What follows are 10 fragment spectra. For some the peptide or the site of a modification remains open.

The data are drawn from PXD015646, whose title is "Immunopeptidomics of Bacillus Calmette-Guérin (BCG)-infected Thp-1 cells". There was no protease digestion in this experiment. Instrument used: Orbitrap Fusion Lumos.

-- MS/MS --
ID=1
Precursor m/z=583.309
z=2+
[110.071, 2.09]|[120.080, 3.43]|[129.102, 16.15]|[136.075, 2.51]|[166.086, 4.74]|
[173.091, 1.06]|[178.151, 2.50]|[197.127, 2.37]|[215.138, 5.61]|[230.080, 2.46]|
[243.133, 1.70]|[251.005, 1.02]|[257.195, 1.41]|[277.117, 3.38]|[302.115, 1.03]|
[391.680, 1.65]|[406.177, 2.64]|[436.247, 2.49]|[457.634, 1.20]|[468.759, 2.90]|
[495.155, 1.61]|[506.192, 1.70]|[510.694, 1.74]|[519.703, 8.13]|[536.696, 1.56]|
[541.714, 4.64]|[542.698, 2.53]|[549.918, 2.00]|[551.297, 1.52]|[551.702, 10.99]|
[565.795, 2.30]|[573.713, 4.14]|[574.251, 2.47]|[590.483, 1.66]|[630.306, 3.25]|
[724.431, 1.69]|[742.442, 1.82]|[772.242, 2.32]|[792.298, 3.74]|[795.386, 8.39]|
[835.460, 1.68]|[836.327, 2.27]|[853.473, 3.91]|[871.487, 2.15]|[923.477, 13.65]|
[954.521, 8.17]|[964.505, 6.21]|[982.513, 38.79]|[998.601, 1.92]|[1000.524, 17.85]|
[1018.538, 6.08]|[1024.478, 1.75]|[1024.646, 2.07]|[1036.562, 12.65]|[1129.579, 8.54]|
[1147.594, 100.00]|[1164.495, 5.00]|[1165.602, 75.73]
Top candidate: ELKKKDEEF 80%; ELDKKKEEF 15%
Peak identities for the first candidate: {"y1": 166.086, "y6": 795.386, "y7": 923.477, "y8": 1036.562, "b2": 243.133, "b6": 742.442, "b7": 871.487, "b7²⁺": 436.247, "b8": 1000.524, "y2-H2O": 277.117, "b6-H2O": 724.431, "b7-H2O": 853.473, "b8-H2O": 982.513, "a2": 215.138, "precursor": 1165.602, "immonium F": 120.080}

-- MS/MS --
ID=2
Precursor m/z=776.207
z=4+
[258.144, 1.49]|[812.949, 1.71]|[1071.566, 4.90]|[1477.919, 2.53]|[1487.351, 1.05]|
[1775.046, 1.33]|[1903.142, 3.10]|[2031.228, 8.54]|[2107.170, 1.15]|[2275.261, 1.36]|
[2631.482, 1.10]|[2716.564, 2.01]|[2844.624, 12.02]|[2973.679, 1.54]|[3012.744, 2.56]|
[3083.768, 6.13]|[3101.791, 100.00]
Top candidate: none found

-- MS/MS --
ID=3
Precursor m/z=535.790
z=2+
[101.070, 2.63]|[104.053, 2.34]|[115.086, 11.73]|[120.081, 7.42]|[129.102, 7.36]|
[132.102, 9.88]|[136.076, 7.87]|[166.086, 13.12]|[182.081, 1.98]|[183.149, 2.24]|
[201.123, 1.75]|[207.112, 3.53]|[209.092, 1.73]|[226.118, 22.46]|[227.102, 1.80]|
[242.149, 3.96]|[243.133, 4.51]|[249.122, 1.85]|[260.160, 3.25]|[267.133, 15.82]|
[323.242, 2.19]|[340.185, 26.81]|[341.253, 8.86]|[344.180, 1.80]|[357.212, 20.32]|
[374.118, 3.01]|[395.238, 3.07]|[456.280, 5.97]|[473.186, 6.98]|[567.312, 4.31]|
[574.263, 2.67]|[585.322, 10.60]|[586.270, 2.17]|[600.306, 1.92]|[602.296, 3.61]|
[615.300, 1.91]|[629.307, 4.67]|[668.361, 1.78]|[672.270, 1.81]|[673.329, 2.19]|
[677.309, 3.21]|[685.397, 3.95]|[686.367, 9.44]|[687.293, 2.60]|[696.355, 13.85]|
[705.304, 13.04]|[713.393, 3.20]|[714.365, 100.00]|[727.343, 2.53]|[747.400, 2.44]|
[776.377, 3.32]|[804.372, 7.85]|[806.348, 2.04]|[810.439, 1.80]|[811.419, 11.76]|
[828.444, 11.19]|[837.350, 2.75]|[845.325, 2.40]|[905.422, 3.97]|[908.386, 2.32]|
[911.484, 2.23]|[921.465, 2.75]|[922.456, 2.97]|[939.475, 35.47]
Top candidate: KLVDEEPQL 95%
Elemental formula: C47H79N11O17 | Theoretical neutral mass: 1069.5655 Da | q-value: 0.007
Peak identities: {"y1": 132.102, "y2": 260.160, "y3": 357.212, "y5": 615.300, "b3": 341.253, "b4": 456.280, "b5": 585.322, "b6": 714.365, "b7": 811.419, "b8": 939.475, "y2-H2O": 242.149, "y2-NH3": 243.133, "y3-NH3": 340.185, "b3-H2O": 323.242, "b5-H2O": 567.312, "b6-H2O": 696.355, "b8-H2O": 921.465, "b8-NH3": 922.456, "a6": 686.367, "a8": 911.484, "int(EP-H2O)": 209.092, "int(PQ)": 226.118, "int(EP)": 227.102, "int(DEE)": 374.118, "int(VDEE)": 473.186, "immonium Q": 101.070}

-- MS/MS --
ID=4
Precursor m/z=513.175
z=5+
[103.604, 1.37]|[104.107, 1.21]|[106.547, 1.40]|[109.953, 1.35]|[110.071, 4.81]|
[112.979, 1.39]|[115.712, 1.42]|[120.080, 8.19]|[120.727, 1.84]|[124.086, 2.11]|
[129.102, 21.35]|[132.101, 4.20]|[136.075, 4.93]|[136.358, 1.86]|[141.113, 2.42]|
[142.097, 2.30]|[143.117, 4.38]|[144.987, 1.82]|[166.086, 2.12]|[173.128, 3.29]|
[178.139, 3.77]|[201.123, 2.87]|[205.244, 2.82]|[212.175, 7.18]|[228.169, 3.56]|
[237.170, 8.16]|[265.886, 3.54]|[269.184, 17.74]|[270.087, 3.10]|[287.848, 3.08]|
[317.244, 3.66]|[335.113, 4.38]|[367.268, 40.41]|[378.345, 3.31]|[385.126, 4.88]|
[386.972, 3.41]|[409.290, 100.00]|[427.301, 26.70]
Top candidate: none found

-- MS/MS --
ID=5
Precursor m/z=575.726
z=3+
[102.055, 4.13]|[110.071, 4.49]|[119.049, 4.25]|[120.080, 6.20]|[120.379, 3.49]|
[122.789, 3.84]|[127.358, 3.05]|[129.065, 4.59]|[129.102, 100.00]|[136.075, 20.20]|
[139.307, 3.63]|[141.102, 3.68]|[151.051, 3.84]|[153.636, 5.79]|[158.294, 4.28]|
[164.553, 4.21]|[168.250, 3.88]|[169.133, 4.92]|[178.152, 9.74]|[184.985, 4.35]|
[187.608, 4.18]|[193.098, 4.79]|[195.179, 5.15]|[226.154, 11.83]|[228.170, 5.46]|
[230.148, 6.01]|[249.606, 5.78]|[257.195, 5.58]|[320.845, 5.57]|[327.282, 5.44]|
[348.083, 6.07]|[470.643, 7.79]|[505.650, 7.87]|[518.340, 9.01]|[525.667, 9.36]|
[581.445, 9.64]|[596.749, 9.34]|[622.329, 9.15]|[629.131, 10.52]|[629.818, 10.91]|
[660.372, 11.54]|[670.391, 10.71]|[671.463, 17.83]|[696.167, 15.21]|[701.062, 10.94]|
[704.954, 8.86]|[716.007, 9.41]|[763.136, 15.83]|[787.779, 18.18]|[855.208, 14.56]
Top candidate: unassigned

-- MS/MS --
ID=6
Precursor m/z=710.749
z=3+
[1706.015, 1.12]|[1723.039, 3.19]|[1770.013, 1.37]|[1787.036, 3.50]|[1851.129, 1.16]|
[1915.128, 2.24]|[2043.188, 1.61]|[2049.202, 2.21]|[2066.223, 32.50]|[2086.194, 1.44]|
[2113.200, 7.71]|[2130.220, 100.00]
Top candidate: SQKPVM(+15.99)VKRKRTRPTKSS 60%
Peak identities: {"y15": 1787.036, "y16": 1915.128, "y17": 2043.188, "y15-CH4SO": 1723.039, "y15-NH3": 1770.013, "y16-CH4SO": 1851.129, "precursor": 2130.220}

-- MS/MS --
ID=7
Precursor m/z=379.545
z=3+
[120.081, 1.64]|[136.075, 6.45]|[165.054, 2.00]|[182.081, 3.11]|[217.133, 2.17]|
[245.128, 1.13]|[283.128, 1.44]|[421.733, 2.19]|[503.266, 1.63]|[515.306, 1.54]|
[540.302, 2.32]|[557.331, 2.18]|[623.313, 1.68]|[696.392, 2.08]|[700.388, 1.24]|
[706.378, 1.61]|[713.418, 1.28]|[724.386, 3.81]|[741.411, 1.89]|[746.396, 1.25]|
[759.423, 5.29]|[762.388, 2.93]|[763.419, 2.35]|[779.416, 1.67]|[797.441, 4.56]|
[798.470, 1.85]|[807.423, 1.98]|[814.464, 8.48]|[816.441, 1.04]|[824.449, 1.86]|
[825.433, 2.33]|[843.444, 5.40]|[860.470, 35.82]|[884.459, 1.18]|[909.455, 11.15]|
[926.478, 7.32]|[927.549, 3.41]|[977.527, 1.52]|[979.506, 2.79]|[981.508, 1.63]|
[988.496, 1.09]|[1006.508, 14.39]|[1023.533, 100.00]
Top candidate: IPFRRPSTY 99%
Elemental formula: C53H81N15O13 | Theoretical neutral mass: 1135.6138 Da | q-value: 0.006
Peak identities: {"y1": 182.081, "y2": 283.128, "y5": 623.313, "y6": 779.416, "y7": 926.478, "y8": 1023.533, "y6-NH3": 762.388, "y7-NH3": 909.455, "y8-NH3": 1006.508, "y8-H2O²⁺": 503.266, "int(PF-CO)": 217.133, "int(PF)": 245.128, "int(PFRR)": 557.331, "int(PFRRPS)": 741.411, "immonium F": 120.081, "immonium Y": 136.075}

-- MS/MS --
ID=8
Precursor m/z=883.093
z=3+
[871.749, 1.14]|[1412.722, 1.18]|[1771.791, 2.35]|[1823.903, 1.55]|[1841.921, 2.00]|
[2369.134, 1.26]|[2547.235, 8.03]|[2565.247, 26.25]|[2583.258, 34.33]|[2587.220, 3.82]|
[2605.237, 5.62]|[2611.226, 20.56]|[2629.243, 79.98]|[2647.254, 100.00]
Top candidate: GFGPGKM(+15.99)DSRGEHRQDRRERPY 60%
Peak identities: {"y10": 1412.722, "y14": 1841.921, "b16": 1771.791, "b20": 2369.134, "y14-H2O": 1823.903, "precursor": 2647.254}

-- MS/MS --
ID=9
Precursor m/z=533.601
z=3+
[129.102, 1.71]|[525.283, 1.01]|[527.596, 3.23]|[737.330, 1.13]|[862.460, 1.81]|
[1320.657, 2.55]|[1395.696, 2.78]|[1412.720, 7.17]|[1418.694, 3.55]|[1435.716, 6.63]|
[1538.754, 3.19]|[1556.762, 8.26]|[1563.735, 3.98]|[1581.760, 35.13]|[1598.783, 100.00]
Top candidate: GEHRQERRDRPY 90%
Elemental formula: C65H103N27O21 | Theoretical neutral mass: 1597.7822 Da | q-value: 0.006
Peak identities: {"y6": 862.460, "y10": 1412.720, "b6": 737.330, "b10": 1320.657, "y10-NH3": 1395.696, "precursor-H2O³⁺": 527.596, "precursor": 1598.783}

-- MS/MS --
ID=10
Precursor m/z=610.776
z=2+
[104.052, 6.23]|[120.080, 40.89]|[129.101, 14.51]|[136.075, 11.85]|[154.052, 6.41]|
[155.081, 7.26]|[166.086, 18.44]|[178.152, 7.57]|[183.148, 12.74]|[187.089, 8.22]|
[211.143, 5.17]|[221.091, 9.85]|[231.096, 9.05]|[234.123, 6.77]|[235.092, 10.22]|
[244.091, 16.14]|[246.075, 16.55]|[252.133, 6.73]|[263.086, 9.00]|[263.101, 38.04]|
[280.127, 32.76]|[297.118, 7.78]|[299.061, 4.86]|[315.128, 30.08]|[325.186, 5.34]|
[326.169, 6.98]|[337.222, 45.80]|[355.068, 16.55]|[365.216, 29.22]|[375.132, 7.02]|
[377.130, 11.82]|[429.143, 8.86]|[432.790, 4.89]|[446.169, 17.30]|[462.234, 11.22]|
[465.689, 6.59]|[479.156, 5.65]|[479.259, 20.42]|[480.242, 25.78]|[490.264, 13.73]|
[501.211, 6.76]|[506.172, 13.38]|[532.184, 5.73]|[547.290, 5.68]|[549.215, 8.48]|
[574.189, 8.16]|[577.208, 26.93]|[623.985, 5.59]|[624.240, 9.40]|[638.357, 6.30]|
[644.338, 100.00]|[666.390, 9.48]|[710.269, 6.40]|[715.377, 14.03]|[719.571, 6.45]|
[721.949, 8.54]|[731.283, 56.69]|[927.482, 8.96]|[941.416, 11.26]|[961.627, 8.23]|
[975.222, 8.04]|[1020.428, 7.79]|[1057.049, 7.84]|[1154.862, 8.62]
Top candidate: MMNEAPGPINF 99%
Elemental formula: C53H81N13O16S2 | Theoretical neutral mass: 1219.5366 Da | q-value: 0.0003
Peak identities: {"y1": 166.086, "y2": 280.127, "y4": 490.264, "y5": 547.290, "y6": 644.338, "y7": 715.377, "b2": 263.086, "b3": 377.130, "b4": 506.172, "b5": 577.208, "b7": 731.283, "b9": 941.416, "y2-NH3": 263.101, "a2": 235.092, "a5": 549.215, "int(PG)": 155.081, "int(PI-CO)": 183.148, "int(PI)": 211.143, "int(NE)": 244.091, "int(PGP)": 252.133, "int(NEA-H2O)": 297.118, "int(NEA)": 315.128, "int(PIN)": 325.186, "int(PGPI)": 365.216, "int(MNE)": 375.132, "int(MNEA)": 446.169, "int(PGPIN)": 479.259, "immonium M": 104.052, "immonium F": 120.080}